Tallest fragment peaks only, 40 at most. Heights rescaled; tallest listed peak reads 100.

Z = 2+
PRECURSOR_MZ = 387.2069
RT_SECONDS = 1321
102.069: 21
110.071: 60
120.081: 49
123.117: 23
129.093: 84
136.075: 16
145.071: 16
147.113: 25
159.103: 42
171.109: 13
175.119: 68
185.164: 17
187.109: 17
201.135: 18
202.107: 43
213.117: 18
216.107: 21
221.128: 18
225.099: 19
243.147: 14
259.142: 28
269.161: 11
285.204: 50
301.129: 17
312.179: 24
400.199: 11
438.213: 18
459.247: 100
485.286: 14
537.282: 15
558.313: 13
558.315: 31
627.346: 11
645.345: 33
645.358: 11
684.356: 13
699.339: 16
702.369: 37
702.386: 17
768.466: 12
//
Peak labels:
mz,ion
175.119,y1
312.179,y2
459.247,y3
558.315,y4
645.345,y5
702.369,y6
684.356,y6-18
110.071,Imm-H
120.081,Imm-F
Best hit: AGSVFHR
Confidence: 0.99
Modified residues: none
Precursor mass error: +1.6 ppm
Share of listed intensity explained: 38%
Measured neutral mass: 772.399 Da
Cleavage: one end was not made by the enzyme
Order not shown by the fragments: none

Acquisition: Digestion enzyme: trypsin.